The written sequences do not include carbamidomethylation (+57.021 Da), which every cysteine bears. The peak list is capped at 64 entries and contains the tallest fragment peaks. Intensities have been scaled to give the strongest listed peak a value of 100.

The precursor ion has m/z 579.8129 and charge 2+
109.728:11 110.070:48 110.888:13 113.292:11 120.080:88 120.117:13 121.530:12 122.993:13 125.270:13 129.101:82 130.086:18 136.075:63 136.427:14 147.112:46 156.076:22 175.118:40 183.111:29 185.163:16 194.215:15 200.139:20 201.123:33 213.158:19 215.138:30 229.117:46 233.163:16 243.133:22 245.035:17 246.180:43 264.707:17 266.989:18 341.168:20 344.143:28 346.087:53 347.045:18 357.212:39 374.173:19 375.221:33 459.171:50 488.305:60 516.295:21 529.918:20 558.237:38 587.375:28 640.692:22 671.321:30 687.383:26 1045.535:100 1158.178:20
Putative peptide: LN(deam)DDLVIEVK
Certainty: 99%
Monoisotopic mass: 1157.6180 Da
Intensity explained: 47%
Bond coverage: 9 of 9
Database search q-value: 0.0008
From protein: Nucleotidyl transferase (Fjoh_0347, A5FN42)
Residues: 154-163
Species: Flavobacterium johnsoniae
Order not fixed by the main ion series: none
Marked peaks:
1045.535 y9
129.101 y1-H2O
488.305 y4
346.087 internal N(deam)DD
459.171 b4
229.117 b2
147.112 y1
246.180 y2
357.212 y3-H2O
201.123 a2
375.221 y3
671.321 b6
587.375 y5
344.143 b3
130.086 y1-NH3

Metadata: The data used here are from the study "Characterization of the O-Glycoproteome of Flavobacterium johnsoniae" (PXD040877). Sample origin: Flavobacterium johnsoniae UW101. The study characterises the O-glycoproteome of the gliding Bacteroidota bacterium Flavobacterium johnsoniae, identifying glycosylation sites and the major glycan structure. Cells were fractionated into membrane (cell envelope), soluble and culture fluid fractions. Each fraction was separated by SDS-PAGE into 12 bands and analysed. Conditions of this sample: strain: UW101; material: soluble fraction; extract: SDS-PAGE gel bands, trypsin digest. Peptides were produced with trypsin as the protease. Tandem mass spectra were obtained on Orbitrap Fusion Lumos.